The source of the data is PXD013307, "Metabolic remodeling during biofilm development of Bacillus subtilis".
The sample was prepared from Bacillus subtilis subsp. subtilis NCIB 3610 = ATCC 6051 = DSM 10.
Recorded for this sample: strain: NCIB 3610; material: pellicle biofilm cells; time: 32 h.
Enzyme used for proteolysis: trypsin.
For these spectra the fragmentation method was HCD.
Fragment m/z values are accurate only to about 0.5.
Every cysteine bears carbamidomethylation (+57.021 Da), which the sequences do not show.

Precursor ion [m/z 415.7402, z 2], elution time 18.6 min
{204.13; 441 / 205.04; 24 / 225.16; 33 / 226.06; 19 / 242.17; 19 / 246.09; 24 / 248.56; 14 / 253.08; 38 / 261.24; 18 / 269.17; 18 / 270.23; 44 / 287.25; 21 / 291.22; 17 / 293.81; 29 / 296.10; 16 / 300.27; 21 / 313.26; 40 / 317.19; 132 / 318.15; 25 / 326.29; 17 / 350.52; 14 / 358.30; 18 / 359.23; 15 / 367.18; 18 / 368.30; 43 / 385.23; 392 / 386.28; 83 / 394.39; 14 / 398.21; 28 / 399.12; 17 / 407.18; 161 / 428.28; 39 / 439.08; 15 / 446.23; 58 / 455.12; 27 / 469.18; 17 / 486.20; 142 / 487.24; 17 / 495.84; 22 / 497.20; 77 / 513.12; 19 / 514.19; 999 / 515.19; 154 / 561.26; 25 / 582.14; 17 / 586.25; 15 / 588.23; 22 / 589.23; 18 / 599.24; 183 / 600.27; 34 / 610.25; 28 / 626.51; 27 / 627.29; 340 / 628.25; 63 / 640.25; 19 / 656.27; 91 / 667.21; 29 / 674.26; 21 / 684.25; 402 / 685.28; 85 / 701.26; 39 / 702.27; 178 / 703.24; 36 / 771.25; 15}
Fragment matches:
204.13 y2
253.08 b2-NH3
270.23 b2
300.27 y3-NH3
317.19 y3
368.30 b3-NH3
385.23 b3
386.28 b3 iso1
428.28 y4-H2O
446.23 y4
486.20 a4
497.20 b4-NH3
514.19 b4
515.19 b4 iso1
561.26 y5
599.24 a5
610.25 b5-NH3
627.29 b5
628.25 b5 iso1
656.27 y6-H2O or a6
674.26 y6
684.25 b6
685.28 b6 iso1
Ranked matches:
  RLDEIGK (0.98)
PTMs: none; Chemical formula: C35H63N11O12; Matched intensity: 77%; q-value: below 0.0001; Measured neutral mass: 829.466 Da; Residues the ladder does not order: none